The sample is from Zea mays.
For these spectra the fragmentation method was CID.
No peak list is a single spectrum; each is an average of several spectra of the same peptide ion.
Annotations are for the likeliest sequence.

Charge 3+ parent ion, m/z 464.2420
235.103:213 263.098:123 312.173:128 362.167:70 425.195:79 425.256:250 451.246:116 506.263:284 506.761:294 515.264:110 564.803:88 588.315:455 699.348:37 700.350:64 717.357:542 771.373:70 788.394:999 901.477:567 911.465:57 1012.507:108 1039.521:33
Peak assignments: 235.103 a2; 263.098 b2; 312.173 y2; 362.167 b3; 425.256 y3; 451.246 y7^2; 506.263 y8-H2O^2; 506.761 y8-NH3^2; 515.264 y8^2; 564.803 y9^2; 588.315 y4; 699.348 y5-H2O; 717.357 y5; 771.373 y6-NH3; 788.394 y6; 901.477 y7; 1012.507 y8-NH3
Best candidate: DFVQIAEYLHR
Assignment confidence: 99%
PTMs: none
Molecular formula: C64H95N17O18
Backbone bonds with an ion: 8 of 10
Order taken from the database: D1-F2, H10-R11